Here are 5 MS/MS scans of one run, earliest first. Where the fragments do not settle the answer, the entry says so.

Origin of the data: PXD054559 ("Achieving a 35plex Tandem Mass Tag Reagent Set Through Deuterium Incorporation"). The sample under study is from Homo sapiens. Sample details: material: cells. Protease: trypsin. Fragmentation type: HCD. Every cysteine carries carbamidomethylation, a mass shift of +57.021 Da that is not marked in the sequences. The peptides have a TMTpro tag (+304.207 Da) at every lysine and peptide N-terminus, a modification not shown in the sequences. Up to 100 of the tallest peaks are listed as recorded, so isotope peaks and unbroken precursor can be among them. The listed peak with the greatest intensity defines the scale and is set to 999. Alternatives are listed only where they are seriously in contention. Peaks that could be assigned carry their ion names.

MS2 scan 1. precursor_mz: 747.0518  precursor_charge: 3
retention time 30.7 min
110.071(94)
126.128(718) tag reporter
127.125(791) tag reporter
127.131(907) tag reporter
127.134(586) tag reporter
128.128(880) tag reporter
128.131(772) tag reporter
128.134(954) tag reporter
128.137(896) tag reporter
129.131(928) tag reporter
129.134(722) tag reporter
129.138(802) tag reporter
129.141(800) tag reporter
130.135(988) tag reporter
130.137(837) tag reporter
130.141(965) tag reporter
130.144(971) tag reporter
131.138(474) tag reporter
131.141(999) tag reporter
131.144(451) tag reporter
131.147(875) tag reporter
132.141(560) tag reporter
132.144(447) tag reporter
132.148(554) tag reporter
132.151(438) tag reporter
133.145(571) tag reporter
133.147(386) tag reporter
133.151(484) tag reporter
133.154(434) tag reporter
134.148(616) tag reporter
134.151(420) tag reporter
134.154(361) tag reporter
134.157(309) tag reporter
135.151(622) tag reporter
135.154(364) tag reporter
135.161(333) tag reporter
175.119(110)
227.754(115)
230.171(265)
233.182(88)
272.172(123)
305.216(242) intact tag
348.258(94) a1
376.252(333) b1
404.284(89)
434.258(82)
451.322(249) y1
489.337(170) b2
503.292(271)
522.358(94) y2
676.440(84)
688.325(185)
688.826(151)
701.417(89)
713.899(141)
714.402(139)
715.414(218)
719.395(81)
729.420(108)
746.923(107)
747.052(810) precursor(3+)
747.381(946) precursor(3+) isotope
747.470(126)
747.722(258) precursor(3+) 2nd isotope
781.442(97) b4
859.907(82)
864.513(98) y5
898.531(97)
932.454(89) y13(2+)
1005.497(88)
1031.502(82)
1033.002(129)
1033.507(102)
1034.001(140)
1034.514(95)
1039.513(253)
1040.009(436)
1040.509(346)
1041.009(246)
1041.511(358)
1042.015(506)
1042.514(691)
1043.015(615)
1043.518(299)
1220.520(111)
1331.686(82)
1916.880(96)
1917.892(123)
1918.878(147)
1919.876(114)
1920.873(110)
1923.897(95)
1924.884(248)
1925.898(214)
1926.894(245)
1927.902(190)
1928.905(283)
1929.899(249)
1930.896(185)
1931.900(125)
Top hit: ALYEQNQSDVNEAK plus a sodium ion in place of a proton (+21.982 Da), site not determined (90%)

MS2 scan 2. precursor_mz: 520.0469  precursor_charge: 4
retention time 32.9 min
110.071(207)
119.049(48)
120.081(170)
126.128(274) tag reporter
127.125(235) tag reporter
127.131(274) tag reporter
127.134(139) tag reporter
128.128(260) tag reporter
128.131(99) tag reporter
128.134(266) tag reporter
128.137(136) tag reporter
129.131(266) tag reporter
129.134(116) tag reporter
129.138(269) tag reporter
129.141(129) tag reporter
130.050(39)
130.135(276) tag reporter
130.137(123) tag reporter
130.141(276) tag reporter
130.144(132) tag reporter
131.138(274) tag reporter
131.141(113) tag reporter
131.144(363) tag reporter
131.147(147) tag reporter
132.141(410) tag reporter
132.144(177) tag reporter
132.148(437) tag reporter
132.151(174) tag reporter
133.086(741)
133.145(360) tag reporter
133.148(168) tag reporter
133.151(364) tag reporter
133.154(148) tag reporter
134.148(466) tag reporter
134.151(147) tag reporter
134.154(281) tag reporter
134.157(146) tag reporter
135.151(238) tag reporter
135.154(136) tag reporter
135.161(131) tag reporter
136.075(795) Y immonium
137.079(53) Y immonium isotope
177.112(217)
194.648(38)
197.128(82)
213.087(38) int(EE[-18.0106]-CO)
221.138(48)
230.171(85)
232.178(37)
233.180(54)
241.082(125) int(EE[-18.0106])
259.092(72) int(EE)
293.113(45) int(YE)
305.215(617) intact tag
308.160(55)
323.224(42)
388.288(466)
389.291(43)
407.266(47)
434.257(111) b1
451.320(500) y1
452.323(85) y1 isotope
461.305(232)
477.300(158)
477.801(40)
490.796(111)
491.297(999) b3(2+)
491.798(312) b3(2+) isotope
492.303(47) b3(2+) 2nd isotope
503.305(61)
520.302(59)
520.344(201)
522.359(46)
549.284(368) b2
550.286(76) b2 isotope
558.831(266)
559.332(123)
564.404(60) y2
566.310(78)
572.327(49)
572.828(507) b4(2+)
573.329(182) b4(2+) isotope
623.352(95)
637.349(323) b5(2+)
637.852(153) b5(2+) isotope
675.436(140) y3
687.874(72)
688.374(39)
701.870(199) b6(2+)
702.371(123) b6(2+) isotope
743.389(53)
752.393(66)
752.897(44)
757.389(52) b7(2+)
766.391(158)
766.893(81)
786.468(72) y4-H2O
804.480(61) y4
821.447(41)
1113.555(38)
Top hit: EDKYEEE[-18.0106]IK (75%) or EDKYEE[-18.0106]EIK (15%)
The fragments leave the site open.

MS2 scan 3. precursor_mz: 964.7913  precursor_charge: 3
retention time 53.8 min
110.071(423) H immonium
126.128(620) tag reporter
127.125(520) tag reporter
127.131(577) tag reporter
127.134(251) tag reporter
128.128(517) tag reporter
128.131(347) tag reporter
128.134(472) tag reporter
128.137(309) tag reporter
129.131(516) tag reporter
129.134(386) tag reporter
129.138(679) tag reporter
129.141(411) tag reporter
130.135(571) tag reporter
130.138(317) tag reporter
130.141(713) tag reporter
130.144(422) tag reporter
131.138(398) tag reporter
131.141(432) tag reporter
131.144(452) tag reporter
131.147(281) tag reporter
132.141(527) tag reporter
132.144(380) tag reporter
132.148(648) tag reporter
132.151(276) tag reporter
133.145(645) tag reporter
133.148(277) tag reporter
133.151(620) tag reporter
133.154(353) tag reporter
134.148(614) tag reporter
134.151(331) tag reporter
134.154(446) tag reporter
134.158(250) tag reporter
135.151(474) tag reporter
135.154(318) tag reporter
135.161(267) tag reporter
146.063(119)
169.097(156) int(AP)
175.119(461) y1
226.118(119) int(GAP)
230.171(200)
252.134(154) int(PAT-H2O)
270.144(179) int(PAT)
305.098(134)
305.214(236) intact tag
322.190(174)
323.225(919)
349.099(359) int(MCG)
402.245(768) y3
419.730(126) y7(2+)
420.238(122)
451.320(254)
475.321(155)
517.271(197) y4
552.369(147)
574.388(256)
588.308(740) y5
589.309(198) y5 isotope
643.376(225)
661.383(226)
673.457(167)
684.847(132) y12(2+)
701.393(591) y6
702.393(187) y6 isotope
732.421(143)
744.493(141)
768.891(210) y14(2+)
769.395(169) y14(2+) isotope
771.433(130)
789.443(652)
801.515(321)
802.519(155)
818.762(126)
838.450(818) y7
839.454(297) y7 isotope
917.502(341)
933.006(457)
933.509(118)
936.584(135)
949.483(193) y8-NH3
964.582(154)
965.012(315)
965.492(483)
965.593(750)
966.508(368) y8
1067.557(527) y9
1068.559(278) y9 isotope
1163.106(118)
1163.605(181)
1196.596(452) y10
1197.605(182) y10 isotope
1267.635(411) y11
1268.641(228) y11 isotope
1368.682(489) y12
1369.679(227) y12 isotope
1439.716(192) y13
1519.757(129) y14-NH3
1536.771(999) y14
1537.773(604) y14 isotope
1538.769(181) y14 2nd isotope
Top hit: M[+15.9949]MCGAPSATQ[+0.9840]PATAETQHIADQVR (55%) or M[+15.9949]MCGAPSATQPATAETQHIADQVR with an M+1 precursor (20%) or MM[+15.9949]CGAPSATQPATAETQHIADQVR with an M+1 precursor (10%)

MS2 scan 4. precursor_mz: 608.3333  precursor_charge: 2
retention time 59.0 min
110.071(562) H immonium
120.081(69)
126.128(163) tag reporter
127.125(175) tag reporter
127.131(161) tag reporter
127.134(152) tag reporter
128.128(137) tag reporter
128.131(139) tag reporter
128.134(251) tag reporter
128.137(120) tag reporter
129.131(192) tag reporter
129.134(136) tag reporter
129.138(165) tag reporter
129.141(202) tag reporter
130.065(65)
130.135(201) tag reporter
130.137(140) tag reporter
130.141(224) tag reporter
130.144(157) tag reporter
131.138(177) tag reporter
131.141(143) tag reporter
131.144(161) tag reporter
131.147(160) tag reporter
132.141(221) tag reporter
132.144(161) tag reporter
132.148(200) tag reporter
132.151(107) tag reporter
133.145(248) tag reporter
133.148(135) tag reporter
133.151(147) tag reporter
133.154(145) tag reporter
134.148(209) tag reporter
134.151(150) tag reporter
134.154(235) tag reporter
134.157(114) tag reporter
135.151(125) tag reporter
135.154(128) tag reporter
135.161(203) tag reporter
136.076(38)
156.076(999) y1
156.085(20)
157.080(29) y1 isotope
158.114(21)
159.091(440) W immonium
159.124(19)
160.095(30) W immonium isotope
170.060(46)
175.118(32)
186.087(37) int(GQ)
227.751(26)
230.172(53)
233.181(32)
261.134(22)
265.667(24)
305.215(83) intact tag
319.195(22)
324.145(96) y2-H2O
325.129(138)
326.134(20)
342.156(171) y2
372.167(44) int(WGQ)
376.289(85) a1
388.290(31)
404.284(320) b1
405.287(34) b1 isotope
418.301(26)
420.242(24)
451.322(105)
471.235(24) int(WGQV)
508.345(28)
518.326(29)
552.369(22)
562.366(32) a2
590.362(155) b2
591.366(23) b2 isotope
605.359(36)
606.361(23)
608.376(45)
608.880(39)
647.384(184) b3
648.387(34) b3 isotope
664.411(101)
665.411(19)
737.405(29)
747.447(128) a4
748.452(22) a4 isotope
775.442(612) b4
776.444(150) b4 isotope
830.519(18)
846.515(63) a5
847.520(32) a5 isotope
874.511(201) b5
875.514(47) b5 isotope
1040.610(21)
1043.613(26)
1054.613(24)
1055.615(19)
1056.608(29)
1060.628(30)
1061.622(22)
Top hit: VWGQVWH (98%)

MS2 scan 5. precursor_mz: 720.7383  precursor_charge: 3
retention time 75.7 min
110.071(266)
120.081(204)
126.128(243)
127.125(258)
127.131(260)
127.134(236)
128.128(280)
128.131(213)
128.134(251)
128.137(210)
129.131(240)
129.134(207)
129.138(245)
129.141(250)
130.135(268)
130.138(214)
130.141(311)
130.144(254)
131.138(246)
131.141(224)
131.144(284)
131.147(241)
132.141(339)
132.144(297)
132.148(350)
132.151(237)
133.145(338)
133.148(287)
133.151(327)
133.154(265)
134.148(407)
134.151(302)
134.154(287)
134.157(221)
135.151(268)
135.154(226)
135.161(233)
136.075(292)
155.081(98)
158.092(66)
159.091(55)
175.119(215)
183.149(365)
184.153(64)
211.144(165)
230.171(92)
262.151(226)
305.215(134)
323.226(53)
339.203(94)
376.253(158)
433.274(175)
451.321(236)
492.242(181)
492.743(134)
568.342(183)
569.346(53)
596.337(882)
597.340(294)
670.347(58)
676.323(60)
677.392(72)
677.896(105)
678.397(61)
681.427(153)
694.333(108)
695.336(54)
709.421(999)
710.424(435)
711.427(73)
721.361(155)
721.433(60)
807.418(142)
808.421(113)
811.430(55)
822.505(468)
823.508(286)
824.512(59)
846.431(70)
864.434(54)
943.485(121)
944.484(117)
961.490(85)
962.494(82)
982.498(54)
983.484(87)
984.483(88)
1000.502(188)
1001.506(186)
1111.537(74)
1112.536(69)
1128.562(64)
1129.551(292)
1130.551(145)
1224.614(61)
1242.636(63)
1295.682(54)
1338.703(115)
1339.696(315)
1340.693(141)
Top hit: unknown